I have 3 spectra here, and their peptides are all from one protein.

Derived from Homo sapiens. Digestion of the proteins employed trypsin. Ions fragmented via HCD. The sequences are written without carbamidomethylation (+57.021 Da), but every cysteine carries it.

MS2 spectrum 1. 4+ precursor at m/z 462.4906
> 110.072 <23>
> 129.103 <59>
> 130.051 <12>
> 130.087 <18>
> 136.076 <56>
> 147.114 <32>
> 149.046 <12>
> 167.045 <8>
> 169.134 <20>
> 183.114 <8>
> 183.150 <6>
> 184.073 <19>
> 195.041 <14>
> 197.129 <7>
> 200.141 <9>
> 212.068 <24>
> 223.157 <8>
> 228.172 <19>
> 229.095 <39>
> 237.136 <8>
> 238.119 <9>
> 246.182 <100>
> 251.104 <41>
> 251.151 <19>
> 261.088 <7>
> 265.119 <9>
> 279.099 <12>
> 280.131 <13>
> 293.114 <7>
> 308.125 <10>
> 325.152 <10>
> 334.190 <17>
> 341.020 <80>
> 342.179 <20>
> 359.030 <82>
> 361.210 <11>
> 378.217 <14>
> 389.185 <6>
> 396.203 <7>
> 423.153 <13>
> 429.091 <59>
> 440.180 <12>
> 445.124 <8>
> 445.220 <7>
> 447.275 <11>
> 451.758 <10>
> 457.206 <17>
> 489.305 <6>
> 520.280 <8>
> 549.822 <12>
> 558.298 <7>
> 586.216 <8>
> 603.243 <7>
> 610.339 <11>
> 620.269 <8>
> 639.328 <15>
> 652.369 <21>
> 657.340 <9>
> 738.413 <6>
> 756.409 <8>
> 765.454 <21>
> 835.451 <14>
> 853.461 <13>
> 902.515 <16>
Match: NNIDYEPVHLYKDVK [very high]
Assigned peaks:
- y2, 246.182
- y1-H2O, 129.103
- Y immonium, 136.076
- b2, 229.095
- y1, 147.114
- b2-NH3, 212.068
- H immonium, 110.072
- y6, 765.454
- y5, 652.369
- b3, 342.179
- y2-H2O, 228.172
- y1-NH3, 130.087
- internal PVH, 334.190
- b4, 457.206
- y7, 902.515
- y9^2, 549.822
- b4-NH3, 440.180
- internal PVHL, 447.275
- y3, 361.210
- internal PVHLY, 610.339
- b3-NH3, 325.152
- y7^2, 451.758
- internal LYKD, 520.280
- b5, 620.269
- b5-NH3, 603.243
- y4, 489.305

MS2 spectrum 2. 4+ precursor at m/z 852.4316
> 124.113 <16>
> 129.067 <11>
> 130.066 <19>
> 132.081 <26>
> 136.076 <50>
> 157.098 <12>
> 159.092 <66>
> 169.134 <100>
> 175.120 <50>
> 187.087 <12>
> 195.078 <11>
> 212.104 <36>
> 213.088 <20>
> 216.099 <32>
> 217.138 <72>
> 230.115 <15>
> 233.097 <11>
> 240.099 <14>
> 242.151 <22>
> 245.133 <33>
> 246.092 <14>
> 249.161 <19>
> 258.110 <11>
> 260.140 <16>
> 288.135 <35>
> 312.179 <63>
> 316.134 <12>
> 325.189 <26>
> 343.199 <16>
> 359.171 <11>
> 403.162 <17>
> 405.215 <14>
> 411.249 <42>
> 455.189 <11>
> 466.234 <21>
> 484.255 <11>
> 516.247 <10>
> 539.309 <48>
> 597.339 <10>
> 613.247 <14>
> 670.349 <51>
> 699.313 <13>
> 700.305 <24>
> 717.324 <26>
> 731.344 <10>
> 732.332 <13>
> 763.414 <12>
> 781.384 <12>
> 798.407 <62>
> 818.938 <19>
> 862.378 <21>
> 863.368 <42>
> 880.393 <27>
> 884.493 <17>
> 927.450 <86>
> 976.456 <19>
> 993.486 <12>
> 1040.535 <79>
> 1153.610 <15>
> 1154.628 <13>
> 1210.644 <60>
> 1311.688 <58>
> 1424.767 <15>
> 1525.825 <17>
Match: IMNTEQYIQTMTWLQTLTGLLEQMQVHR [very high]
Assigned peaks:
- y7, 927.450
- y8, 1040.535
- a2, 217.138
- W immonium, 159.092
- y2, 312.179
- y6, 798.407
- y10, 1210.644
- y11, 1311.688
- y5, 670.349
- y1, 175.120
- Y immonium, 136.076
- y4, 539.309
- y3, 411.249
- b7-NH3, 863.368
- internal QT-H2O, 212.104
- internal TW, 288.135
- b2, 245.133
- internal NT, 216.099
- b7, 880.393
- b6, 717.324
- internal IQT-H2O, 325.189
- b6-NH3, 700.305
- internal IQ, 242.151
- b7-H2O, 862.378
- b8-NH3, 976.456
- y14-NH3^2, 818.938
- y13, 1525.825
- internal TW-CO, 260.140
- internal IQT, 343.199
- internal QT, 230.115
- y12, 1424.767
- y9, 1153.610
- internal QYI, 405.215
- internal MN, 246.092
- internal EQ-H2O, 240.099
- b6-H2O, 699.313
- y13^2, 763.414
- y6-NH3, 781.384
- internal EQ, 258.110
- internal TM, 233.097

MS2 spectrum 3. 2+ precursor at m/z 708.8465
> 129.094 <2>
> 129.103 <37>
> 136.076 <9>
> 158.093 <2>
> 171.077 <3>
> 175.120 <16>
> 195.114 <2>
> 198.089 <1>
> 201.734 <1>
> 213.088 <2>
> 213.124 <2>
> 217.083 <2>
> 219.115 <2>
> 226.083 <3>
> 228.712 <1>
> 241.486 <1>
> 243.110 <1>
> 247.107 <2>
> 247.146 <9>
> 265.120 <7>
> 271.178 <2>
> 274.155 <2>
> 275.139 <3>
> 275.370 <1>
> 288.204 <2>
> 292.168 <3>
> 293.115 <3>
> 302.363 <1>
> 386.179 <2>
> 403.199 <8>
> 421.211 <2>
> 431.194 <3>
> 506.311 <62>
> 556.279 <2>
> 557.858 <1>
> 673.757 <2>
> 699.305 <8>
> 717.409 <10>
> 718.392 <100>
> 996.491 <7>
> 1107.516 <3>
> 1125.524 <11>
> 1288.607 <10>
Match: KYEYDPN(deam)FAIR [very high]
Assigned peaks:
- y6, 718.392
- y4, 506.311
- y1, 175.120
- y9, 1125.524
- y10, 1288.607
- Y immonium, 136.076
- b5, 699.305
- b3-H2O, 403.199
- y8, 996.491
- internal YE-CO, 265.120
- b2, 292.168
- internal YE, 293.115
- internal PN(deam)FA, 431.194
- b2-NH3, 275.139
- y9-H2O, 1107.516
- y2, 288.204
- b2-H2O, 274.155
- internal DP, 213.088
- y2-NH3, 271.178
- b3, 421.211
- internal FA, 219.115
- y1-NH3, 158.093

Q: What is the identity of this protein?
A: 5'-nucleotidase domain-containing protein 3 (NT5DC3, Q86UY8).

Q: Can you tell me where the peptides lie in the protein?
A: KYEYDPNFAIR (138-148), NNIDYEPVHLYKDVK (237-251), IMNTEQYIQTMTWLQTLTGLLEQMQVHR (419-446).

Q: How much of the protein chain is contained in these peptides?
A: The covered part amounts to 54 of 548 residues (10%).